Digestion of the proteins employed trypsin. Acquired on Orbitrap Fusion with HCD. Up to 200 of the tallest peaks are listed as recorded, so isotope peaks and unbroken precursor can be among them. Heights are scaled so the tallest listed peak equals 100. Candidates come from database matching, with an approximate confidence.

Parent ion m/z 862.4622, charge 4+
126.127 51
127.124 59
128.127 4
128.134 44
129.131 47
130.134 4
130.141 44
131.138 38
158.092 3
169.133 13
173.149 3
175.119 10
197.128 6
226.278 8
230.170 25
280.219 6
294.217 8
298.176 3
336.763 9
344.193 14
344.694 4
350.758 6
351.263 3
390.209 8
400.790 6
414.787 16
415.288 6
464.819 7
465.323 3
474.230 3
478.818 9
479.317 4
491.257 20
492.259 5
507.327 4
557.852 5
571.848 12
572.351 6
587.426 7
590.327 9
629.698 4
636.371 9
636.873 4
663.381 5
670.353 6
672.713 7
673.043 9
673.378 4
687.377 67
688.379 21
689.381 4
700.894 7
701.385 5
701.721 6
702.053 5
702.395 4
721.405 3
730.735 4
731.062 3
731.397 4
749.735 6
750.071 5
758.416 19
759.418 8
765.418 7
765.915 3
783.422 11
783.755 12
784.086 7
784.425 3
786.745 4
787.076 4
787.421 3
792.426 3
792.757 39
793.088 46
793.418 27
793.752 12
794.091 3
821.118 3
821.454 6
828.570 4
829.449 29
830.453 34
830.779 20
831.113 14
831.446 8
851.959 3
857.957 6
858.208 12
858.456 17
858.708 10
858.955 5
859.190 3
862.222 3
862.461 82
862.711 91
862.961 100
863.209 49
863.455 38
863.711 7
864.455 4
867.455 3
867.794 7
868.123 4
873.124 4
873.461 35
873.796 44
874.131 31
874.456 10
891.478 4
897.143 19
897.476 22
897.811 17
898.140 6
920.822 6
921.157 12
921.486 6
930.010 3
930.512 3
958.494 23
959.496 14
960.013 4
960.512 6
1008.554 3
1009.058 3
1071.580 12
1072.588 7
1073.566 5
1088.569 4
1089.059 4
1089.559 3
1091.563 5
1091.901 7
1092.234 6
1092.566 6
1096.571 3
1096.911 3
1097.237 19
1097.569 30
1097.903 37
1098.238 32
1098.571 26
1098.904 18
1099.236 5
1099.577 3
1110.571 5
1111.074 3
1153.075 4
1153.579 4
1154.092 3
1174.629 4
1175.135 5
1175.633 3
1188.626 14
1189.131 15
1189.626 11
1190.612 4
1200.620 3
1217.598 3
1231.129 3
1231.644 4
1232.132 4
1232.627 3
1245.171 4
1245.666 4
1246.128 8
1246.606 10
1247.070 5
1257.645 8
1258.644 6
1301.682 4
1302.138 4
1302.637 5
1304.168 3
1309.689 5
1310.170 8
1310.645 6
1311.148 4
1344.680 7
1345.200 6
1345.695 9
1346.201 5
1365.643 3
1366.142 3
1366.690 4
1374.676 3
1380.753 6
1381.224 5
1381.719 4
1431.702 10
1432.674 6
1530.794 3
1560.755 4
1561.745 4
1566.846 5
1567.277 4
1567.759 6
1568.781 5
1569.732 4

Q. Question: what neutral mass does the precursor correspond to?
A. It comes to 3445.820 Da, via (m/z − 1.00728) × 4.

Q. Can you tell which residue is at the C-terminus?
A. It is arginine (R).

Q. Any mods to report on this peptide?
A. Yes, record a TMT 6/10/11-plex tag on the N-terminus, a TMT 6/10/11-plex tag on K1 and a TMT 6/10/11-plex tag on K10.

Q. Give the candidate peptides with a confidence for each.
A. [+229.1629]-K[+229.1629]IQQGEEEEK[+229.1629]ESSGEIEAAPVTGTGR - very strong

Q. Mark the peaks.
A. {"862.961": "p^4 M+2", "862.711": "p^4 M+1", "862.461": "p^4", "687.377": "y(7)", "127.124": "reporter", "126.127": "reporter", "863.209": "p^4 M+3", "129.131": "reporter", "793.088": "b(15)^3 M+1", "128.134": "reporter", "130.141": "reporter", "873.796": "b(17)^3 M+1", "792.757": "b(15)^3", "131.138": "reporter", "873.461": "b(17)^3", "830.453": "b(16)^3", "874.131": "b(17)^3 M+2", "829.449": "y(9)", "793.418": "b(15)^3 M+2", "230.170": "intact tag", "958.494": "y(10)", "897.476": "b(18)^3 M+1", "688.379": "y(7) M+1", "491.257": "y(5)", "758.416": "y(8)", "897.143": "b(18)^3", "897.811": "b(18)^3 M+2", "858.456": "p-NH3^4 M+1", "414.787": "b(3)^2", "1189.131": "b(15)^2 M+1", "344.193": "y(7)^2", "1188.626": "b(15)^2", "959.496": "y(10) M+1", "169.133": "internal PV-CO", "858.208": "p-NH3^4", "921.157": "b(19)^3 M+1", "793.752": "b(15)^3 M+3", "1071.580": "y(11)", "571.848": "b(6)^2", "1189.626": "b(15)^2 M+2", "1431.702": "y(15)", "858.708": "p-NH3^4 M+2", "175.119": "y(1)", "1345.695": "b(18)^2 M+1", "673.043": "b(11)^3 M+1", "478.818": "b(4)^2", "590.327": "y(6)", "636.371": "b(7)^2", "390.209": "y(4)", "1257.645": "y(13)", "759.418": "y(8) M+1", "294.217": "b(1)^2", "672.713": "b(11)^3", "1072.588": "y(11) M+1", "700.894": "b(8)^2", "587.426": "b(1)", "1091.901": "b(25)^3 M+1", "765.418": "b(9)^2", "1344.680": "y(14)", "670.353": "y(7)-NH3", "1345.200": "b(18)^2", "921.486": "b(19)^3 M+2", "898.140": "b(18)^3 M+3", "1092.234": "b(25)^3 M+2", "857.957": "p-H2O^4", "350.758": "b(2)^2", "1092.566": "b(25)^3 M+3", "197.128": "internal PV", "572.351": "b(6)^2 M+1", "920.822": "b(19)^3", "1258.644": "y(13) M+1", "749.735": "b(14)^3", "415.288": "b(3)^2 M+1", "858.955": "p-NH3^4 M+3", "1091.563": "b(25)^3", "1346.201": "b(18)^2 M+2", "750.071": "b(14)^3 M+1", "1309.689": "b(17)^2", "492.259": "y(5) M+1", "479.317": "b(4)^2 M+1", "1153.075": "y(20)^2", "344.694": "y(7)^2 M+1", "636.873": "b(7)^2 M+1", "730.735": "b(13)^3", "1560.755": "y(16)", "128.127": "reporter", "689.381": "y(7) M+2", "629.698": "b(10)^3", "507.327": "b(5)^2", "1245.171": "b(16)^2", "1153.579": "y(20)^2 M+1", "673.378": "b(11)^3 M+2", "130.134": "reporter", "1245.666": "b(16)^2 M+1", "828.570": "b(3)", "1009.058": "b(11)^2 M+1", "1366.142": "y(24)-NH3^2 M+1", "158.092": "y(1)-NH3", "351.263": "b(2)^2 M+1", "474.230": "y(5)-NH3", "1200.620": "y(12)", "1008.554": "b(11)^2", "298.176": "internal PVT", "765.915": "b(9)^2 M+1", "1365.643": "y(24)-NH3^2", "1217.598": "y(21)^2"}

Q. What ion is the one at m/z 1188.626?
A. At m/z 1188.626 the ion is b(15)^2, which denotes the first 15 residues (KIQQGEEEEKESSGE), charge 2+.